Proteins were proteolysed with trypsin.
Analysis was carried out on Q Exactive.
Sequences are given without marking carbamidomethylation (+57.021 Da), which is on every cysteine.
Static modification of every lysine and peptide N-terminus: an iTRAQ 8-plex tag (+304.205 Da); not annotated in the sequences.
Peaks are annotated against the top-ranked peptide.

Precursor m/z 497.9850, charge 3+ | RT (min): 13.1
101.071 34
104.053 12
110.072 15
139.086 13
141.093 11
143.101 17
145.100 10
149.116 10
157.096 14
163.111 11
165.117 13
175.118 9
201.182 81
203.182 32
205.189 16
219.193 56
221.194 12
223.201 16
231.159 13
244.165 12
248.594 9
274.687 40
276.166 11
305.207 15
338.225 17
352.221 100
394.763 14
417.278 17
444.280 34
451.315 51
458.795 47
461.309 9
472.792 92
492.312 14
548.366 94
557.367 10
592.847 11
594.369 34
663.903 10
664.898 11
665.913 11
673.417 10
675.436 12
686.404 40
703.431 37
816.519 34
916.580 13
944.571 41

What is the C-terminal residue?
It is lysine (K).

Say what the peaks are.
y1 at 451.315, y2 at 548.366, y2++ at 274.687, b1 at 461.309, b1++ at 231.159, b3 at 703.431, b3++ at 352.221, b4 at 816.519, b5 at 944.571, b5++ at 472.792, b2-NH3 at 557.367, b3-NH3 at 686.404, a3 at 675.436, a5 at 916.580, p-NH3+++ at 492.312, imm(Q) at 101.071

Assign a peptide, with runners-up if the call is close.
RIEIQPK
How sure: probable, 95%

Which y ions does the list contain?
y1 and y2.

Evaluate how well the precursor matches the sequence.
The m/z calculates to 497.9871, so the error is -4.2 ppm.

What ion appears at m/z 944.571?
At m/z 944.571: b5, corresponding to the first 5 residues (RIEIQ), charge 1+.

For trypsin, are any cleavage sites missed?
Uncut after R1; total 1.